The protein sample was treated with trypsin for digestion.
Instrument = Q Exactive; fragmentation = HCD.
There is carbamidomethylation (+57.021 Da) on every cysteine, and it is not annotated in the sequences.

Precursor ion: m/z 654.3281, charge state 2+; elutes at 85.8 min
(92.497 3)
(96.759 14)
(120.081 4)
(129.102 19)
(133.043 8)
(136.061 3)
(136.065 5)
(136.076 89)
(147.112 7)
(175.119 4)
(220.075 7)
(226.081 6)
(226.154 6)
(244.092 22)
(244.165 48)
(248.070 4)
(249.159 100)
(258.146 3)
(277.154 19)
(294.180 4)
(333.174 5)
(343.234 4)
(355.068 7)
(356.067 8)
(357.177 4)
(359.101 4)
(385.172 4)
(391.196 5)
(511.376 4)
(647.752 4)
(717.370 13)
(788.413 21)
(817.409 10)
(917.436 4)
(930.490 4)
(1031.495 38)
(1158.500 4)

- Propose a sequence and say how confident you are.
  1. YINEASGTEVPK	0.99

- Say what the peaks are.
  147.11 → y1
244.17 → y2
343.23 → y3
717.37 → y7
788.41 → y8
1031.50 → y10
277.15 → b2
391.20 → b3
129.10 → y1-H2O
226.15 → y2-H2O
249.16 → a2
226.08 → NE-H2O internal
244.09 → NE internal
357.18 → INE internal
136.08 → imm. Y

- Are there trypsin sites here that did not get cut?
  No, none.

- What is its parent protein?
  Lissencephaly-1 homolog (TRIADDRAFT_50647, B3S4I5, Trichoplax adhaerens), residues 291 to 302.

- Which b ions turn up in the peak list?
  b2 and b3.